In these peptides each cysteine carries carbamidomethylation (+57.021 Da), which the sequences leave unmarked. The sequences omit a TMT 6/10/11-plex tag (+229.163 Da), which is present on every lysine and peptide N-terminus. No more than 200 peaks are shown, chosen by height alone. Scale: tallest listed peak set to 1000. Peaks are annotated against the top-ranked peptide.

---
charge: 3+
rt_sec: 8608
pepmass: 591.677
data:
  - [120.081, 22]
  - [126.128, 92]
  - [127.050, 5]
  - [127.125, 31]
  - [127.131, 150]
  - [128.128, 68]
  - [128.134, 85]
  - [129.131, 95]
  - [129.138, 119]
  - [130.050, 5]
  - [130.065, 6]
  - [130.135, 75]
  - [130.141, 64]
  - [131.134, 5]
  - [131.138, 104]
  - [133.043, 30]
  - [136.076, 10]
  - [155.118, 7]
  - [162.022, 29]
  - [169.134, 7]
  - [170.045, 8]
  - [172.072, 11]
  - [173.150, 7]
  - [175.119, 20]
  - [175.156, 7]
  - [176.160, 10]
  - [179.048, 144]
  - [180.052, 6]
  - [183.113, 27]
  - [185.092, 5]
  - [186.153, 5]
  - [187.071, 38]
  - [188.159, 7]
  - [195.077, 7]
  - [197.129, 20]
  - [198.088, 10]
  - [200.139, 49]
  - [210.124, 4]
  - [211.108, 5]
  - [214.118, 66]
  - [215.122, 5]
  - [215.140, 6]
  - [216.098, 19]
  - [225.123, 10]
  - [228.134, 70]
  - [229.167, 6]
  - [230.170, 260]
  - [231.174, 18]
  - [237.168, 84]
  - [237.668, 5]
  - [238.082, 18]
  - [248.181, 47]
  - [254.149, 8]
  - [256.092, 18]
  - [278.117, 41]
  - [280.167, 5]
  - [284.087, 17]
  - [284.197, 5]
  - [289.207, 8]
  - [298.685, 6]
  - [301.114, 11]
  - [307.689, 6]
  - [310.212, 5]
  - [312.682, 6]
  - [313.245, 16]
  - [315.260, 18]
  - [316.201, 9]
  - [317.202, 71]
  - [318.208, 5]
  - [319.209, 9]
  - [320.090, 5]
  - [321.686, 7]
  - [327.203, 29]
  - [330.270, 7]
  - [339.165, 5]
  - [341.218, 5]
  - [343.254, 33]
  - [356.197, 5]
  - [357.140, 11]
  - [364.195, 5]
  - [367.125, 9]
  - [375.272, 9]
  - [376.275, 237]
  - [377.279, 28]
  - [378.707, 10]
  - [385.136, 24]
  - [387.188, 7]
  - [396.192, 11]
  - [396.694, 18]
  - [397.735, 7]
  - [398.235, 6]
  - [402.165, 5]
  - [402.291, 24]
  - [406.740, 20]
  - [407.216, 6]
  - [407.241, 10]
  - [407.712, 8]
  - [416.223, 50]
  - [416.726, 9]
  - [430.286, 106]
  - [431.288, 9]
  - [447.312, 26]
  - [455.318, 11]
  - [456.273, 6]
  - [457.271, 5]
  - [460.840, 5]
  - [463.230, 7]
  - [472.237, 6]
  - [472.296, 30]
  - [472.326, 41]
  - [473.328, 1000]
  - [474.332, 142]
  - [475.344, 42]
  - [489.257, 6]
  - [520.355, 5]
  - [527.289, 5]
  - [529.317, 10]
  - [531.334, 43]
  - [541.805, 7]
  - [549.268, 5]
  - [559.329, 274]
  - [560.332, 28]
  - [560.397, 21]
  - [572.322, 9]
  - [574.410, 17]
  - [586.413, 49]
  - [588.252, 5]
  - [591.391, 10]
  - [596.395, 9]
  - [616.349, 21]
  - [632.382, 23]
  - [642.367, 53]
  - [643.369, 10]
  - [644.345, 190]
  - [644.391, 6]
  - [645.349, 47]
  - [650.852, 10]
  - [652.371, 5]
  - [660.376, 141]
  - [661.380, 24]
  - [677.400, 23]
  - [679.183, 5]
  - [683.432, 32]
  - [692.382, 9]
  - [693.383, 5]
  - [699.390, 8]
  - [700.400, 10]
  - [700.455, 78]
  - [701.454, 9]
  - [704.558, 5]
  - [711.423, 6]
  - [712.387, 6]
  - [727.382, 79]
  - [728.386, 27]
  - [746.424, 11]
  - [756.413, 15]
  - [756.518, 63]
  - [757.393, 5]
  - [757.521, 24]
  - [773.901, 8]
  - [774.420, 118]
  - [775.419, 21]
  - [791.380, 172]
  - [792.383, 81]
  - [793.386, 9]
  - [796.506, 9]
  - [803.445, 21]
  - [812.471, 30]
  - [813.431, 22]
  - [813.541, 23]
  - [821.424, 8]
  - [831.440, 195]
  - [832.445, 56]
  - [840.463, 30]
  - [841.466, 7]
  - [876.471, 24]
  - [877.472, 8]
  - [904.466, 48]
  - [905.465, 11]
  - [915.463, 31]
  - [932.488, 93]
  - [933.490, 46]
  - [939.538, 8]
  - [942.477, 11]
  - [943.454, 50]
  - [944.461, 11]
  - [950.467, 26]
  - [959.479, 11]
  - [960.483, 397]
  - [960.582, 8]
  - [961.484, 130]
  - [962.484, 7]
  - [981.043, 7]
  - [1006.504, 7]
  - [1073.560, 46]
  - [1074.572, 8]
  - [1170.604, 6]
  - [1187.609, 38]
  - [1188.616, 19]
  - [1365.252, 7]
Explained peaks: reporter ion 126.128; reporter ion 127.125; reporter ion 127.131; reporter ion 128.128; reporter ion 128.134; reporter ion 129.131; reporter ion 129.138; reporter ion 130.135; reporter ion 130.141; reporter ion 131.134; reporter ion 131.138; NG internal 172.072; GE internal 187.071; TN-H2O internal 198.088; IN-CO internal 200.139; TN internal 216.098; IN internal 228.134; whole tag 230.170; whole tag isotope 231.174; y2^2 237.168; y2^2 isotope 237.668; a1 289.207; NGE internal 301.114; b1 317.202; b1 isotope 318.208; INL internal 341.218; y1 376.275; y1 isotope 377.279; ETNG internal 402.165; a2 402.291; b2 430.286; b2 isotope 431.288; y2-H2O 455.318; y2 473.328; y2 isotope 474.332; a3 531.334; b3 559.329; b3 isotope 560.332; y3 586.413; a4 632.382; b4-H2O 642.367; b4-H2O isotope 643.369; b4 660.376; b4 isotope 661.380; y4-NH3 683.432; y4 700.455; y4 isotope 701.454; a5 746.424; b5-H2O 756.413; b5-NH3 757.393; b5 774.420; b5 isotope 775.419; y5-NH3 796.506; a6 803.445; b6-H2O 813.431; y5 813.541; b6 831.440; b6 isotope 832.445; a7 932.488; a7 isotope 933.490; b7-H2O 942.477; b7-NH3 943.454; b7-NH3 isotope 944.461; b7 960.483; b7 isotope 961.484; b7 2nd isotope 962.484; b8 1073.560; b8 isotope 1074.572; b9 1187.609; b9 isotope 1188.616
Candidate peptides:
- SLETNGEINLPK	very high, 99%
Modified residues: only the fixed ones | Chemical formula: C72[13C]8H135N17[15N]2O25 | Calculated mass: 1772.0086 Da | Explained intensity: 68% | Backbone bonds with an ion: 11 of 11 | Protein: E3 ubiquitin-protein ligase RNF213 (RNF213, Q63HN8) | Precursor neutral mass: 1772.009 Da | Stretches of unproven order: none

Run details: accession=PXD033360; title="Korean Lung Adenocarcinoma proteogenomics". Sample origin: Homo sapiens. Sample details: material: lung tissue; clinical group: never-smoker lung adenocarcinoma without EGFR or ALK alteration; extract: tryptic peptides, high-pH reversed-phase fraction, global proteome; fraction: 15. Proteins were subjected to digestion with trypsin. Fragment spectra were generated by HCD and measured on Q Exactive.